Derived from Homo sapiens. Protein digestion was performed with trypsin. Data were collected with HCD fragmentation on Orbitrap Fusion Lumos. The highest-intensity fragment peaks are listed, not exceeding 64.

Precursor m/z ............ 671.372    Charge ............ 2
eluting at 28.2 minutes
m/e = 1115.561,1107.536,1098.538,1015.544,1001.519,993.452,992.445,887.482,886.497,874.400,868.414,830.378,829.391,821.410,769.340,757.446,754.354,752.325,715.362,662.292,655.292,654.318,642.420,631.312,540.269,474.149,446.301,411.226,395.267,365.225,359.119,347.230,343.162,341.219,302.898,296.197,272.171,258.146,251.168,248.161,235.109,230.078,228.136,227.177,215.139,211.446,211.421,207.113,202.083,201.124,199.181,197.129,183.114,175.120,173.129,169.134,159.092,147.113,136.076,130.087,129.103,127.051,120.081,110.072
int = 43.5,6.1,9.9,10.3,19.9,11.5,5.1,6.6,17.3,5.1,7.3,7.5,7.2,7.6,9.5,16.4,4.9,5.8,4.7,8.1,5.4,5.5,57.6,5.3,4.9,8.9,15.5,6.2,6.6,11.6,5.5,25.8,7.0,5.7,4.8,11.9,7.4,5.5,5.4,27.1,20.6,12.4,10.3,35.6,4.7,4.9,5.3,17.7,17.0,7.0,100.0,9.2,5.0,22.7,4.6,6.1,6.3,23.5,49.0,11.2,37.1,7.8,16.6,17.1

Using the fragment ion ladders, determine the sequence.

In neutral form, the 2+ precursor at m/z 671.372 has a mass of 1340.729 Da.

y series | from C-terminus | start H2O + H+ (19.018):
y1 147.113: +128.095 = K
y2 248.161: +101.048 = T
y3 347.230: +99.069 = V
y4 446.301: +99.071 = V
y6 642.420: +196.119 = a gap, perhaps P + V
y7 757.446: +115.026 = D
y8 886.497: +129.051 = E
y9 1001.519: +115.022 = D
y10 1115.561: +114.042 = N
Delta (MH+ - last y): 226.18 = a mass that would fit L/I + L/I

b ions: N-terminus first, starting mass one proton (1.007):
b2 227.177: +226.170 = a mass that would fit L/I + L/I
b3 341.219: +114.042 = N

From these steps alone: [226.170]NDED[196.119]VVTK.

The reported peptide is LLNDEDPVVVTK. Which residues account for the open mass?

226.170 = LL (calculated 226.168)
196.119 = PV (calculated 196.121)
Calculated mass 1340.719 Da; observed 1340.729 Da.

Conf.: 0.99
Fragment annotation:
- y1, 147.113
- y2, 248.161
- y3, 347.230
- y4, 446.301
- y6, 642.420
- y7, 757.446
- y8, 886.497
- y9, 1001.519
- y10, 1115.561
- b2, 227.177
- b3, 341.219
- y1-H2O, 129.103
- y1-NH3, 130.087
- y10-NH3, 1098.538
- a2, 199.181
- internal PV-CO, 169.134
- internal VT-CO, 173.129
- internal VT-H2O, 183.114
- internal PV, 197.129
- internal VT, 201.124
- internal ND-CO, 202.083
- internal LN, 228.136
- internal ND, 230.078
- internal PVV, 296.197
- internal LND, 343.162
- internal NDE, 359.119
- internal PVVV, 395.267
- internal DPVV, 411.226
- internal NDED, 474.149